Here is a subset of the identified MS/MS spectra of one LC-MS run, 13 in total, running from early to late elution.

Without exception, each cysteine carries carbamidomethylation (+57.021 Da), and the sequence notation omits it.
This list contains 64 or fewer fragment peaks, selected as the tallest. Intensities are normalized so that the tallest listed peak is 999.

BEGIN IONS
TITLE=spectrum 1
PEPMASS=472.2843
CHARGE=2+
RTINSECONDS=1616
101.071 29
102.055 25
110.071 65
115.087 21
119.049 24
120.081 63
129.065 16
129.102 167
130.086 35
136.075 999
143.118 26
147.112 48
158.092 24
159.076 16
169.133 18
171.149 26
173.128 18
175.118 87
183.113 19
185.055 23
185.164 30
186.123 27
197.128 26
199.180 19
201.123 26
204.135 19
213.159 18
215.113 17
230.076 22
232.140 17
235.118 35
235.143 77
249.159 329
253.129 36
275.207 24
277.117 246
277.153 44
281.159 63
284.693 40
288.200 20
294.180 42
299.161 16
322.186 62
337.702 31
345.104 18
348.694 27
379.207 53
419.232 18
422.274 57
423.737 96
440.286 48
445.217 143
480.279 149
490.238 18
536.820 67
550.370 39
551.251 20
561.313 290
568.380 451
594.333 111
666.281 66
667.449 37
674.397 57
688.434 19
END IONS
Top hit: [Acetyl]-AYVPPVKK
Probability correct: 95%
Interpreted peaks: y1 147.112, y2 275.207, y5 568.380, y5^2 284.693, y6 667.449, b2 277.117, y1-18 129.102, y1-17 130.086, int. VPP 294.180, int. PPVK 422.274, imm(Y) 136.075

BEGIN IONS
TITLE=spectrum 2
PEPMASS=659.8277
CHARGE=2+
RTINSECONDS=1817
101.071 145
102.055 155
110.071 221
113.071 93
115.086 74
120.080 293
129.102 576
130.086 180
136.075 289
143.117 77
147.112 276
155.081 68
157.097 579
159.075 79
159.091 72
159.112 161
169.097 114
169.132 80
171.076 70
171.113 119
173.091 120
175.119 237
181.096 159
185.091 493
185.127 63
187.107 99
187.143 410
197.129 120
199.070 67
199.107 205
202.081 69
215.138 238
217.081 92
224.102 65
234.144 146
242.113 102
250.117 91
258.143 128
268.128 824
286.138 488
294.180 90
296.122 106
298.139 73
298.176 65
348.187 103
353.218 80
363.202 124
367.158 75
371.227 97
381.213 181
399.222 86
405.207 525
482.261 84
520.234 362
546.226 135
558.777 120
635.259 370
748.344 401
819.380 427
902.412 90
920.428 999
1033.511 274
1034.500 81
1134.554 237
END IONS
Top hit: SPTITALDDGNSK
Probability correct: 99%
Interpreted peaks: y1 147.112, y2 234.144, y3 348.187, y4 405.207, y5 520.234, y6 635.259, y7 748.344, y8 819.380, y9 920.428, y10 1033.511, y11 1134.554, b2 185.091, b3 286.138, b4 399.222, y1-18 129.102, y1-17 130.086, y9-18 902.412, y11-18^2 558.777, b3-18 268.128, b4-18 381.213, b5-18 482.261, a2 157.097, a3 258.143, a4 371.227, int. TA-18 155.081, int. PT-28 171.113, int. TA 173.091, int. PT-18 181.096, int. AL 185.127, int. TI-28 187.143, int. TI-18 197.129, int. PT 199.107, int. NS 202.081, int. TI 215.138

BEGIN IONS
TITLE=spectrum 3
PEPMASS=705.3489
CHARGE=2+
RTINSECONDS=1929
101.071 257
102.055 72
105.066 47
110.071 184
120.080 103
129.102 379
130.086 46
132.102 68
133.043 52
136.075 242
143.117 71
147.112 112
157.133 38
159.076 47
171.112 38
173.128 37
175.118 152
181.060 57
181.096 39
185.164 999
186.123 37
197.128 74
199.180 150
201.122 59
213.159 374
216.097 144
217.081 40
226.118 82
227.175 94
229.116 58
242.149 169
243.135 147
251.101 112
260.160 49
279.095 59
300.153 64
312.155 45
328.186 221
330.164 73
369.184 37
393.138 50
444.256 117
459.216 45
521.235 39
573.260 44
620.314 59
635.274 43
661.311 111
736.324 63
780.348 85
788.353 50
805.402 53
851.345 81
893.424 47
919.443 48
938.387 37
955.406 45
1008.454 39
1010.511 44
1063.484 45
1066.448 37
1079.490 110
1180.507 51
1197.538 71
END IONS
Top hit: VLDYNKNTDSQL
Probability correct: 99%
Interpreted peaks: y1 132.102, y2 260.160, y7 805.402, y8 919.443, y10 1197.538, b2 213.159, b3 328.186, y2-18 242.149, y2-17 243.135, y3-17 330.164, y10-17 1180.507, a2 185.164, int. DYN 393.138, int. KNTD 459.216, int. DYNK 521.235, imm(Q) 101.071, imm(Y) 136.075

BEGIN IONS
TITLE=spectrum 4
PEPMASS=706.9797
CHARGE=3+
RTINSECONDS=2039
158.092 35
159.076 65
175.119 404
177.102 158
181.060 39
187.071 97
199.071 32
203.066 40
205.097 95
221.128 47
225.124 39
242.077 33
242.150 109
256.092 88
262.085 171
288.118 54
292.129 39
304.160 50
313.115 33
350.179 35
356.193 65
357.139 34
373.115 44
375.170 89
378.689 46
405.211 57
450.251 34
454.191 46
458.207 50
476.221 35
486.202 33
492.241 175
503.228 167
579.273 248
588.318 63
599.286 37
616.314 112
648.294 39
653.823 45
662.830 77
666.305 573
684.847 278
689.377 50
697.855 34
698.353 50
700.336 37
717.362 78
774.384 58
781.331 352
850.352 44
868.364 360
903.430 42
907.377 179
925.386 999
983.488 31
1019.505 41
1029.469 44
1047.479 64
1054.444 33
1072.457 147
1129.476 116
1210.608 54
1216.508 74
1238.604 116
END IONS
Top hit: LQNM[Oxidation]ITGESGFGSDSSSTER
Probability correct: 99%
Interpreted peaks: y1 175.119, y2 304.160, y3 405.211, y4 492.241, y5 579.273, y6 666.305, y7 781.331, y8 868.364, y9 925.386, y10 1072.457, y11 1129.476, y12 1216.508, b2 242.150, b3 356.193, b4 503.228, b5 616.314, b6 717.362, b7 774.384, b8 903.430, b10 1047.479, y1-17 158.092, y6-18 648.294, y8-18 850.352, y9-18 907.377, y9-18^2 454.191, y10-18 1054.444, b2-17 225.124, b4-17 486.202, b5-17 599.286, b6-17 700.336, b10-18 1029.469, a5 588.318, int. TG 159.076, int. GF-28 177.102, int. GE 187.071, int. SD 203.066, int. GF 205.097, int. NM[Oxidation] 262.085, int. TGE 288.118, int. SGF 292.129, int. NM[Oxidation]I 375.170

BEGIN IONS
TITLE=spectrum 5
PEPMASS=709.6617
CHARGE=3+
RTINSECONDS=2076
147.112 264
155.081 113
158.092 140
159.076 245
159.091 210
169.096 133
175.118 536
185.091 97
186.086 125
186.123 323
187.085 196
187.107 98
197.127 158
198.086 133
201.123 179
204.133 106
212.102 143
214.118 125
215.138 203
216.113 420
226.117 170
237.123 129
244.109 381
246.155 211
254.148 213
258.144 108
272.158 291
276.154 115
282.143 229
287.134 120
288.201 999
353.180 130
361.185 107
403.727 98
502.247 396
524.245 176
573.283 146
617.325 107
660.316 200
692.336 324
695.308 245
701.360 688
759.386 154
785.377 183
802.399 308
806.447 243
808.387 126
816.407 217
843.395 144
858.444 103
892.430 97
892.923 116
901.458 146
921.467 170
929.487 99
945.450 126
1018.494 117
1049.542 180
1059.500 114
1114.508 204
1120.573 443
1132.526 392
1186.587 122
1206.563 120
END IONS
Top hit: GWSQAM[Oxidation]TYEQIDKAPEEK
Probability correct: 90%
Interpreted peaks: y1 147.112, y2 276.154, y4 502.247, y5 573.283, y7 816.407, y8 929.487, y10 1186.587, b2 244.109, y2-18 258.144, a2 216.113, imm(W) 159.091

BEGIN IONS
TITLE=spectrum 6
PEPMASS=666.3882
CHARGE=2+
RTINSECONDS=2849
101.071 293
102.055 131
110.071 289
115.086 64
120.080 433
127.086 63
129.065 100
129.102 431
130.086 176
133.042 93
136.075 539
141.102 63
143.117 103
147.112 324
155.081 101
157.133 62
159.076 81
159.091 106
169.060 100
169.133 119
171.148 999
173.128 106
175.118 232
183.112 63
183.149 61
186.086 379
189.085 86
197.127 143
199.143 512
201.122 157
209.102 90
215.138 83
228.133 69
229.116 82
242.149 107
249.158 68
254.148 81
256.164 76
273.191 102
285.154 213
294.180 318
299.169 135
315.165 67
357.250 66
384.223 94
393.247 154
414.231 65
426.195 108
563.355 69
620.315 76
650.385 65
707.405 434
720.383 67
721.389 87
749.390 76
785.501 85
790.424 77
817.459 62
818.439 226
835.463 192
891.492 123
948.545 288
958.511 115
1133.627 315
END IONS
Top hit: VVGQLQGSGLVFK
Probability correct: 99%
Interpreted peaks: y1 147.112, y2 294.180, y3 393.247, y5 563.355, y6 650.385, y7 707.405, y8 835.463, y9 948.545, y11 1133.627, b2 199.143, b3 256.164, b4 384.223, y1-18 129.102, y1-17 130.086, y8-18 817.459, y8-17 818.439, a2 171.148, int. GQ 186.086, int. QL 242.149, int. VGQ 285.154, int. GQL 299.169, int. GSGL 315.165, imm(Q) 101.071, imm(F) 120.080

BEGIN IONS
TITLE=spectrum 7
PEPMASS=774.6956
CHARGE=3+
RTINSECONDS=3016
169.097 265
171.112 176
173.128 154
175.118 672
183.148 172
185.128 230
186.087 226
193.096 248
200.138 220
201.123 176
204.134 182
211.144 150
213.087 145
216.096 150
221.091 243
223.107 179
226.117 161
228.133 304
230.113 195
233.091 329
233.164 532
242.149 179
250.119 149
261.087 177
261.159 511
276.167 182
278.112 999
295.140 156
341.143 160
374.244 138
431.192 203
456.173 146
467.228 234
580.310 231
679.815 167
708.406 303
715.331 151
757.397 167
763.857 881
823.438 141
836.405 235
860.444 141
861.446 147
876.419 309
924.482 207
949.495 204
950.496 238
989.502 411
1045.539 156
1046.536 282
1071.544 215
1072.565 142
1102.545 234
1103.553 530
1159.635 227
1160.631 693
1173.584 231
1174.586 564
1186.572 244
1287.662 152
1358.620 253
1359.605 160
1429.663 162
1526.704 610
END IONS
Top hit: YNLGYGQPAGDDFTDKIYER
Probability correct: 99%
Interpreted peaks: y1 175.118, y3 467.228, y4 580.310, y5 708.406, y6 823.438, y7 924.482, y8 1071.544, y9 1186.572, y11 1358.620, y11^2 679.815, y12 1429.663, y12^2 715.331, y13 1526.704, y13^2 763.857, b2 278.112, b2-17 261.087, b4-17 431.192, a2 250.119, int. PAG 226.117, int. PAGD 341.143, int. PAGDD 456.173

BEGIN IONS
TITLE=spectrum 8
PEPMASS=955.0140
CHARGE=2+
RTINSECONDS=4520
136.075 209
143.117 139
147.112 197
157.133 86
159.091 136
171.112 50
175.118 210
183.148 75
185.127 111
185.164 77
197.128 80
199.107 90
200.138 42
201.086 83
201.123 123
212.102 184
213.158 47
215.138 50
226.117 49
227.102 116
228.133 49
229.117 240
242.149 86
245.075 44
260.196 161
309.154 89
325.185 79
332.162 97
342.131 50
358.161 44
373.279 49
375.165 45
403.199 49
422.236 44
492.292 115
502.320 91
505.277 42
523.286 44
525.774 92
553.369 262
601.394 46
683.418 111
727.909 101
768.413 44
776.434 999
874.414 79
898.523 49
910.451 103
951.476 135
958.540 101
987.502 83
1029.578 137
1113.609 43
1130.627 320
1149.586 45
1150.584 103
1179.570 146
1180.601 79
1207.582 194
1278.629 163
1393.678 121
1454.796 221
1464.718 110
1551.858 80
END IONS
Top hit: LDEPPNLTAEEVVEILK
Probability correct: 99%
Interpreted peaks: y1 147.112, y2 260.196, y3 373.279, y4 502.320, y5 601.394, y8 958.540, y9 1029.578, y10 1130.627, y13 1454.796, y13^2 727.909, y14 1551.858, y14^2 776.434, b2 229.117, b3 358.161, b9 951.476, y10-17 1113.609, a2 201.123, int. LT-18 197.128, int. EP-28 199.107, int. NL-28 200.138, int. AE 201.086, int. PN 212.102, int. LT 215.138, int. EP 227.102, int. NL 228.133, int. DE 245.075, int. PPN 309.154, int. PNL 325.185, int. DEP 342.131, int. PPNL 422.236, int. PPNLT 523.286

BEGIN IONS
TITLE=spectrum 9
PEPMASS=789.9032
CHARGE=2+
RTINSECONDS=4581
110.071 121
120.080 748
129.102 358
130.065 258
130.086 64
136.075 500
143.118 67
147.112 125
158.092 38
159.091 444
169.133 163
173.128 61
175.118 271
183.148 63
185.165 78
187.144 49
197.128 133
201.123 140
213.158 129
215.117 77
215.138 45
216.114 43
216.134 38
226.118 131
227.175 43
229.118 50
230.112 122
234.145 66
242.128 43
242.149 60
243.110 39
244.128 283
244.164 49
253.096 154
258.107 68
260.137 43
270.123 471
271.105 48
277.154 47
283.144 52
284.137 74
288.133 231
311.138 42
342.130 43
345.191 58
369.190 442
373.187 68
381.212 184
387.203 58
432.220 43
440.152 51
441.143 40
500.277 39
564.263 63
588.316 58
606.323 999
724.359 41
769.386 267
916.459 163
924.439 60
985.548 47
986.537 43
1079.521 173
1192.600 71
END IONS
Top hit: WTVLYFYPGAFSK
Probability correct: 99%
Interpreted peaks: y1 147.112, y2 234.145, y3 381.212, y6 606.323, y7 769.386, y8 916.459, y9 1079.521, y10 1192.600, b2 288.133, b3 387.203, y1-18 129.102, y1-17 130.086, y2-18 216.134, y6-18 588.316, b2-18 270.123, b3-18 369.190, a2 260.137, int. TV-28 173.128, int. VL-28 185.165, int. TV 201.123, int. VL 213.158, int. PGA 226.118, int. LY 277.154, int. YF-28 283.144, int. YF 311.138, int. PGAF 373.187, imm(F) 120.080, imm(Y) 136.075, imm(W) 159.091

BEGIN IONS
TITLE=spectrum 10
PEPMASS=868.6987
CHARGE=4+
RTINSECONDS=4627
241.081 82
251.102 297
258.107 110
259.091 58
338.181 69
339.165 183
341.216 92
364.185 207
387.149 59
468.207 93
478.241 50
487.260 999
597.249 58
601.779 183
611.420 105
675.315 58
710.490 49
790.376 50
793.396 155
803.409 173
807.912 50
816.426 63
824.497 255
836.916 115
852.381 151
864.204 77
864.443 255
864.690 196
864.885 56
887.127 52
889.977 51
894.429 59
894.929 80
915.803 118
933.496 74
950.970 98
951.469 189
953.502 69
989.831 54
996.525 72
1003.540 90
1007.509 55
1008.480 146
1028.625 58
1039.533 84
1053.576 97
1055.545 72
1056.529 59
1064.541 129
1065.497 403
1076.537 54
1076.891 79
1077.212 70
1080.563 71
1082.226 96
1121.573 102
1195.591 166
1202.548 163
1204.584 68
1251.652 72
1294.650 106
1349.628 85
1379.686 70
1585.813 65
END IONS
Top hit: QVQEELSQVARPLGLFVEVFHGGVSYDPQSR
Probability correct: 90%
Interpreted peaks: y4 487.260, y7 852.381, y8 951.469, y9 1008.480, y10 1065.497, y11 1202.548, y11^2 601.779, y12 1349.628, y12^2 675.315, y25^3 915.803, y26^3 953.502, y27^3 996.525, y28^3 1039.533, y29^3 1082.226, b3-18 338.181, b3-17 339.165, b4-17 468.207, b5-17 597.249, b11-17 1251.652, b15-17^2 816.426, b16-17^2 889.977, b18-18^2 1003.540, b19-17^2 1053.576, parent-18^4 864.204, parent-17^4 864.443, int. EE-18 241.081, int. SY 251.102, int. QE 258.107, int. EE 259.091, int. QEE 387.149, parent-17^4 13C 864.690

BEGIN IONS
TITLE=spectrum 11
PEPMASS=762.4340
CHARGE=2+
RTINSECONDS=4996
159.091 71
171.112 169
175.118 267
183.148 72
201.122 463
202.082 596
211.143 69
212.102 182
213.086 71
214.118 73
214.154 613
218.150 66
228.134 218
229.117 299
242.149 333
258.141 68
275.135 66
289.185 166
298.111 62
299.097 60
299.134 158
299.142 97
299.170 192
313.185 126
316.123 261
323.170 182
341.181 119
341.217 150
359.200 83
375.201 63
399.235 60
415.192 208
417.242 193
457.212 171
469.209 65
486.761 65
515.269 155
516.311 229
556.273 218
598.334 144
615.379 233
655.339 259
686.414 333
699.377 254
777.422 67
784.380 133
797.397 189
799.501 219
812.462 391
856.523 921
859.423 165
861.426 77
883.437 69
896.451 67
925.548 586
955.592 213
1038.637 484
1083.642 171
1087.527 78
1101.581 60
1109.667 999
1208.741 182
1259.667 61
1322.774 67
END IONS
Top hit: NSNVALILTFLYR
Probability correct: 99%
Interpreted peaks: y1 175.118, y4 598.334, y5 699.377, y6 812.462, y7 925.548, y8 1038.637, y9 1109.667, y10 1208.741, y11 1322.774, b2 202.082, b3 316.123, b4 415.192, b3-18 298.111, b3-17 299.097, b5-17 469.209

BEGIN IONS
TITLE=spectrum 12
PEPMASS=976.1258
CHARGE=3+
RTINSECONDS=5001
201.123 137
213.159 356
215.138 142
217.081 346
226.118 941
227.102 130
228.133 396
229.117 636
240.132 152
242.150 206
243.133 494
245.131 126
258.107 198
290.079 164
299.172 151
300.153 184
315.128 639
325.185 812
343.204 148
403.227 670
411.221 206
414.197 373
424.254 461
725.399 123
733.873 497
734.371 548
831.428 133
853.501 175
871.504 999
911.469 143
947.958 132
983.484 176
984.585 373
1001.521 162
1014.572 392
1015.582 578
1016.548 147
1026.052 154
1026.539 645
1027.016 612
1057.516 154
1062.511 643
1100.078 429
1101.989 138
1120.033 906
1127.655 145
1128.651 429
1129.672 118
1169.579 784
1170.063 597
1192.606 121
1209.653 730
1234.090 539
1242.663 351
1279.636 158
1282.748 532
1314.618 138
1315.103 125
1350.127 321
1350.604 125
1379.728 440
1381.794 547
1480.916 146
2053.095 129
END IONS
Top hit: LDACEVDASAALEDFRENIAAFDIDR
Probability correct: 90%
Interpreted peaks: y3 403.227, y12^2 733.873, y16^2 947.958, y17^2 983.484, y18^2 1027.016, y19^2 1062.511, y20^2 1120.033, y21^2 1169.579, y22^2 1234.090, b2 229.117, b3 300.153, a2 201.123, int. NIA 299.172, y12^2 13C 734.371

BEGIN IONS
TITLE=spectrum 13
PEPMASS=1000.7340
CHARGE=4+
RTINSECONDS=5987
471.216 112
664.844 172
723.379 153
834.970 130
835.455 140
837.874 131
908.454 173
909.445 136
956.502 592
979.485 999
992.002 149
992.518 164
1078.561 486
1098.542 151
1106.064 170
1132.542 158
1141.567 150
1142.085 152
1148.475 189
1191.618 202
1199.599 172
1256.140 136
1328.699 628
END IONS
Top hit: AEVDGQDFTNANVELDANNAGADLNIHLVANAGSAFSVR
Probability correct: 90%
Interpreted peaks: y7 723.379, y9 908.454, y10 979.485, y11 1078.561, y13 1328.699, y13^2 664.844, y16^2 834.970, y19^2 956.502, y20^2 992.002, y22^2 1106.064, y23^2 1141.567, b11 1148.475

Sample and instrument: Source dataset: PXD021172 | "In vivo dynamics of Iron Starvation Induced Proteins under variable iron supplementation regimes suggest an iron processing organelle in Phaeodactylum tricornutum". The analysed material came from Phaeodactylum tricornutum. Experimental condition: material: cells. Proteins were digested with trypsin. Analysis was carried out on Q Exactive Plus.